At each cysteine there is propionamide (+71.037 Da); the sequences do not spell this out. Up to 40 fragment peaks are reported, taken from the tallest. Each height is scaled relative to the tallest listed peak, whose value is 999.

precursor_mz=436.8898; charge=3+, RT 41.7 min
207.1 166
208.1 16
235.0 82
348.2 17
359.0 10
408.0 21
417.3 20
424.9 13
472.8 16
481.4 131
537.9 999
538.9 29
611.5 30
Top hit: SFLQNDRDVSK (prob. 99%)
Modifications: none
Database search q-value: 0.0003
From protein: Heat shock protein 90 (Heat shock protein HtpG)(High temperature protein G) (htpG, Q18D10)
Location: 353-363
Protein's organism: Clostridioides difficile
Precursor neutral mass: 1307.648 Da
Order taken from the database: N5-K11
Fragment assignments: 537.9 -> y9++ | 207.1 -> a2+ | 481.4 -> y8++ | 235.0 -> b2+ | 611.5 -> y10++ | 417.3 -> y7++ | 348.2 -> b3+

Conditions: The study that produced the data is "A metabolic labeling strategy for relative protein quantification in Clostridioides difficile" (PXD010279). Organism: Clostridioides difficile 630. Sample conditions: strain: 630Δerm; material: cells; extract: cytosolic protein fraction; medium: brain heart infusion (BHI) complex medium; time: late exponential phase; internal standard: 15N-labelled cells grown on 15N-CDCM. The proteins were cleaved with trypsin. The instrument was LTQ Orbitrap Velos, and the fragmentation method was CID. Expect fragment mass errors of up to 0.5 m/z.